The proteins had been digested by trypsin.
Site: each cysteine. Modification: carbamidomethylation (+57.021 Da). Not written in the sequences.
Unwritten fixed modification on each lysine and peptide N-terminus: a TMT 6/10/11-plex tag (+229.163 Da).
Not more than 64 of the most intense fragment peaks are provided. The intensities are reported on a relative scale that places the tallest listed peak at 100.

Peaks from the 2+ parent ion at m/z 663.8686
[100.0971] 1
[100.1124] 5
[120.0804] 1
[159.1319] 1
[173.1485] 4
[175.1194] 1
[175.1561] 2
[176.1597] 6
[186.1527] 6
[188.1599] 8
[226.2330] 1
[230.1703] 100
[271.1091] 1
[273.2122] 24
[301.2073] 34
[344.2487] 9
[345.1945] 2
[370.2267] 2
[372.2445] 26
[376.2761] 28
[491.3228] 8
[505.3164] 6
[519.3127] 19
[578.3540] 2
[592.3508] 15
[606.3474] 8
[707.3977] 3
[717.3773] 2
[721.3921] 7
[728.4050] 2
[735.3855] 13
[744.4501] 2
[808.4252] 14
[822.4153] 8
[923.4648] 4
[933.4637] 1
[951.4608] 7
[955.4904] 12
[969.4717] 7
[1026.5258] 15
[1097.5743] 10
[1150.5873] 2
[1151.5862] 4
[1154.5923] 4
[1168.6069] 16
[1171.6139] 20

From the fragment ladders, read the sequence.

The precursor ion (m/z 663.8686, charge 2+) has a neutral mass of 1325.723 Da.

y ions read from the C-terminal end; the starting point is water plus a proton (19.018):
y1 376.2761: +357.2583 = K(+229.16)
y2 505.3164: +129.0403 = E
y3 592.3508: +87.0344 = S
y4 721.3921: +129.0413 = E
y5 808.4252: +87.0331 = S
y6 955.4904: +147.0652 = F
y7 1026.5258: +71.0354 = A
Last y ion to MH+: 300.20 = A with the terminal +229.16

b series (read from the N-terminus; start 1.007, a proton):
b1 301.2073: +300.2000 = A with the terminal +229.16
b2 372.2445: +71.0372 = A
b3 519.3127: +147.0682 = F
b4 606.3474: +87.0347 = S
b5 735.3855: +129.0381 = E
b6 822.4153: +87.0298 = S
b7 951.4608: +129.0455 = E
The whole peptide (MH+ - H2O) lies 357.26 above the last b ion, matching K(+229.16)

The spectrum is assigned to AAFSESEK, calculated mass 1325.723 Da.

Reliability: very high
Peak labels: immonium F 120.0804, intact tag 230.1703, a1 273.2122, b1 301.2073, a2 344.2487, b2 372.2445, y1 376.2761, a3 491.3228, y2 505.3164, b3 519.3127, a4 578.3540, y3 592.3508, b4 606.3474, b5-H2O 717.3773, y4 721.3921, b5 735.3855, y5 808.4252, b6 822.4153, a7 923.4648, b7 951.4608, y6 955.4904, y7 1026.5258